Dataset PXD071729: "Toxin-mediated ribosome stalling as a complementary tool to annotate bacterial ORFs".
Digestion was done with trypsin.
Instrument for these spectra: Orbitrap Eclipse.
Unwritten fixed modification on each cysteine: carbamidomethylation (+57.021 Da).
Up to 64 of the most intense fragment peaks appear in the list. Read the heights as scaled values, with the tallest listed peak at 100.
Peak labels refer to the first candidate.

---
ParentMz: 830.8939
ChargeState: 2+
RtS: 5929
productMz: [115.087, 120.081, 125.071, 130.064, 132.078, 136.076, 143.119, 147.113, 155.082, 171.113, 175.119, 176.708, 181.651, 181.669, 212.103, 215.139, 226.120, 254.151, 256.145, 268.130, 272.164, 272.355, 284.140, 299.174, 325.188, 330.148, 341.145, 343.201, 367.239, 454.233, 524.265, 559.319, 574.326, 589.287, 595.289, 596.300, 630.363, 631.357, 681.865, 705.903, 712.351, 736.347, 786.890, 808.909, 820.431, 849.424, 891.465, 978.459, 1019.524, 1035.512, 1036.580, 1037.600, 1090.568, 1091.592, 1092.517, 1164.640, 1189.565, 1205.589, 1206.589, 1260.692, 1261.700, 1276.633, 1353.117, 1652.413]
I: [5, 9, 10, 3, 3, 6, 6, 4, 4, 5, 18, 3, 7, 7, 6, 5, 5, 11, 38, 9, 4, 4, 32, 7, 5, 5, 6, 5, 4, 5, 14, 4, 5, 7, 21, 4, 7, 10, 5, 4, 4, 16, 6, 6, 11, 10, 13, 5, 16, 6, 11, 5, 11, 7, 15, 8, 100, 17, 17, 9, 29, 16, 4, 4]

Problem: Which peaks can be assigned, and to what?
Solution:
* 136.076 = Imm-Y
* 175.119 = y1
* 212.103 = int(PGG)
* 268.130 = b3-H2O
* 341.145 = int(PGGE)
* 454.233 = int(PGGEL)
* 524.265 = y3
* 595.289 = y10 2+
* 736.347 = y5
* 849.424 = y6
* 978.459 = y7
* 1092.517 = y9
* 1189.565 = y10

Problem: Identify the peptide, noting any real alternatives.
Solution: {"STPWPGGELPDWYR": "high"}

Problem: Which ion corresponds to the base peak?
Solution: For m/z 1189.565, the assignment is y10: the last 10 residues (PGGELPDWYR), charge 1+.

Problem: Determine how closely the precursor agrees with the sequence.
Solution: The calculated m/z comes out at 830.8914, for an error of +3.1 ppm.